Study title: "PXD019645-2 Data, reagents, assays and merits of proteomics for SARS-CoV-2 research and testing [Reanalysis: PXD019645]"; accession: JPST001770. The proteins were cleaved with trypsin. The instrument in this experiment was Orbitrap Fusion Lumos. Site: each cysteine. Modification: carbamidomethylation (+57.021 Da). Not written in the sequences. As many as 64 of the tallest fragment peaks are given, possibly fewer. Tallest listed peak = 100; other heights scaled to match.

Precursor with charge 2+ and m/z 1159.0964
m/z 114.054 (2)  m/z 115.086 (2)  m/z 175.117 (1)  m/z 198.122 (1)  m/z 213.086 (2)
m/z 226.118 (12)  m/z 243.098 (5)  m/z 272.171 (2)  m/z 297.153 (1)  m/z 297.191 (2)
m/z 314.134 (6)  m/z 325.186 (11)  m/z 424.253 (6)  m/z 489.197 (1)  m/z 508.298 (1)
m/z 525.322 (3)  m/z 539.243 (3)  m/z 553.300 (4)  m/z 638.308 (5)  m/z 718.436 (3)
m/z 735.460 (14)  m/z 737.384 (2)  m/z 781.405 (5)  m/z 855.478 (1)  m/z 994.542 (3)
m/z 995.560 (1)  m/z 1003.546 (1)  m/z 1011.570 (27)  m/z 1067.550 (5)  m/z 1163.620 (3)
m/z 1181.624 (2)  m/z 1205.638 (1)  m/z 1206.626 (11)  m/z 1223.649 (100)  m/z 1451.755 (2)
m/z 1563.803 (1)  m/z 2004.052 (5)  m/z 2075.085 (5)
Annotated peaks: b1 114.054; y1 175.117; int PQ-CO 198.122; int DP 213.086; int PQ 226.118; b2 243.098; y2 272.171; int APQ 297.153; b3 314.134; int PQV 325.186; int PQVV 424.253; int PDFE 489.197; y4-NH3 508.298; y4 525.322; b5 539.243; int PQVVE 553.300; b6 638.308; y6-NH3 718.436; y6 735.460; b7 737.384; y8-NH3 994.542; y8 1011.570; y10-H2O 1205.638; y10-NH3 1206.626; y10 1223.649; y12 1451.755; y17 2004.052; y18 2075.085
Interpretation: (+42.01)-AEAPQVVEIDPDFEPLPRPR
P(correct): 0.99
PTMs: acetylation on the N-terminus
Formula: C104H161N27O33
Monoisotopic mass: 2316.1750 Da
Precursor error: +1.4 ppm
Backbone bonds with an ion: 13 of 19